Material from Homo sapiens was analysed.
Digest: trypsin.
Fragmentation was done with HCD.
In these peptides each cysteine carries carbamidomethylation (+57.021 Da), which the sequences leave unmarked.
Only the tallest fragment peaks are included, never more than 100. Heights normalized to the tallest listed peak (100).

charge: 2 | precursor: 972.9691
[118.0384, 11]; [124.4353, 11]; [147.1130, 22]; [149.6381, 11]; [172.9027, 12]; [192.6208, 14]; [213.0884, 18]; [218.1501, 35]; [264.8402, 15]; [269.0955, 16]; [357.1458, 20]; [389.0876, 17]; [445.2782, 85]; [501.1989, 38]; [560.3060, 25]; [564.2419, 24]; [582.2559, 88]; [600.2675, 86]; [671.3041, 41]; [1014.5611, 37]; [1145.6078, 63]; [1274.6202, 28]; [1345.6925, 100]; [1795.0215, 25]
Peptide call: DPGSGSVAEMNNLLDNIAK
Assignment confidence: confident, 99%
Mods: none | Chemical formula: C80H133N23O31S | Monoisotopic mass: 1943.9259 Da | Precursor error: -1.1 ppm | Backbone bonds with an ion: 11 of 18 | From protein: Mediator of RNA polymerase II transcription subunit 12-like protein (MED12L, Q86YW9) | Protein's organism: Homo sapiens | Precursor neutral mass: 1943.924 Da
Interpreted peaks:
y1: 147.11
y2: 218.15
y4: 445.28
y5: 560.31
y9: 1014.56
y10: 1145.61
y12: 1345.69
b2: 213.09
b4: 357.15
b6: 501.20
b7: 600.27
b8: 671.30
b7-18: 582.26